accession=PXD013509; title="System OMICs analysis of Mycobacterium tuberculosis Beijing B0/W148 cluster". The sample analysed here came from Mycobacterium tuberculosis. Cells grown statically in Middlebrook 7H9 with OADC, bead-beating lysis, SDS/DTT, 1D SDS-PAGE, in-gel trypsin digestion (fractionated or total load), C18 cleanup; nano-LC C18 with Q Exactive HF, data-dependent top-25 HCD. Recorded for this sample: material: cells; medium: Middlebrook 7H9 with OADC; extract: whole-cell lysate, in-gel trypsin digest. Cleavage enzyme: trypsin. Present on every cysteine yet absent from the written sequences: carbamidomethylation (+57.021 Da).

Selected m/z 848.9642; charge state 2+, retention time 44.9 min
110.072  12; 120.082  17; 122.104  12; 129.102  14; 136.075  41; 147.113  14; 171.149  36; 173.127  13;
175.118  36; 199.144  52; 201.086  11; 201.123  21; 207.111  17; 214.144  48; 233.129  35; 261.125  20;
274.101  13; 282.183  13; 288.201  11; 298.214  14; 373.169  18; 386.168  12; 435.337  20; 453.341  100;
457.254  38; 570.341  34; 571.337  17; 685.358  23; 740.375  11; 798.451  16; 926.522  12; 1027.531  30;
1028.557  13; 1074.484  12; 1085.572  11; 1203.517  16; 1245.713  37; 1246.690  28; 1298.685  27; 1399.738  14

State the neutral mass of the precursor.
1695.914 Da, obtained as 2 × (m/z − 1.00728).

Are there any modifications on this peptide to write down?
The answer is no.

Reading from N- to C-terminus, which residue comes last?
R (arginine).

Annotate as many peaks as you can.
{"y1": 175.118, "y5": 457.254, "y6": 570.341, "y7": 685.358, "y8": 798.451, "y9": 926.522, "y13": 1298.685, "y14": 1399.738, "b2": 199.144, "b3": 298.214, "a2": 171.149}

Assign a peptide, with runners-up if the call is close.
VVVTGDVTQIDLPGGAR, probability 0.99

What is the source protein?
PhoH-like protein (Rv2368c, P9WIA3), residues 273 to 289.

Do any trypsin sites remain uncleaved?
Zero missed sites.

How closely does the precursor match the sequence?
From the calculated m/z, 848.9651, an error of -1.0 ppm follows.